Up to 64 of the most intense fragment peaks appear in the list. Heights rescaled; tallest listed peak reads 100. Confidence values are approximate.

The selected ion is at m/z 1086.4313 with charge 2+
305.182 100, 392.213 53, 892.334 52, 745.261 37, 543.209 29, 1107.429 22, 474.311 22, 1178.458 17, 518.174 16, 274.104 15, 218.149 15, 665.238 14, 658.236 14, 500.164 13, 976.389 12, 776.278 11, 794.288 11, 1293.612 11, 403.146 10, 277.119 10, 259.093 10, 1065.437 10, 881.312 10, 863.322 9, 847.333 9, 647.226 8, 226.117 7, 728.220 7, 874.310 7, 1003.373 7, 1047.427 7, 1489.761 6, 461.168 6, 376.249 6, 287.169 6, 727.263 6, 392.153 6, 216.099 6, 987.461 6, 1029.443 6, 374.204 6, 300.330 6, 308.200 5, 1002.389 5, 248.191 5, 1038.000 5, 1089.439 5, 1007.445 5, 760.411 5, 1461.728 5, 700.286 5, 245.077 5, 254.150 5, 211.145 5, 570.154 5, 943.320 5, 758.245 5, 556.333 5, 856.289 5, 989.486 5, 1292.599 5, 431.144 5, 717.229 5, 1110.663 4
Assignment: SGEEDFESLASQFSDC(+47.98)SSAK
Estimated confidence: 90%
Mods: trioxidation on C16 | Chemical formula: C87H130N22O41S | Precursor mass error: -0.2 ppm | From protein: Peptidyl-prolyl cis-trans isomerase NIMA-interacting 1 (PIN1, Q13526) | Residues: 98-117 | Residues the ladder does not order: S1-E3, S11-Q12, A19-K20
Marked peaks:
- 216.099: internal SQ
- 218.149: y2
- 245.077: internal ED
- 259.093: internal EE
- 274.104: b3
- 277.119: internal FE
- 287.169: y3-H2O
- 305.182: y3
- 374.204: y4-H2O
- 392.213: y4
- 403.146: b4
- 431.144: internal GEED
- 500.164: b5-H2O
- 518.174: b5
- 543.209: y5
- 647.226: b6-H2O
- 658.236: y6
- 665.238: b6
- 727.263: y7-H2O
- 745.261: y7
- 776.278: b7-H2O
- 794.288: b7
- 863.322: b8-H2O
- 874.310: y8-H2O
- 881.312: b8
- 892.334: y8
- 976.389: b9-H2O
- 1002.389: y9-H2O
- 1003.373: y9-NH3
- 1047.427: b10-H2O
- 1065.437: b10
- 1107.429: y10
- 1178.458: y11

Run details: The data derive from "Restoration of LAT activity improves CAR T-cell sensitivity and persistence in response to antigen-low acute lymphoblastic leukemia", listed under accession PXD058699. The origin of the sample is Homo sapiens. Proteolysis: trypsin. The measurements were made on Q Exactive HF-X. The peak lists were processed by MaxQuant, which moves fragments of known charge to their 1+ m/z.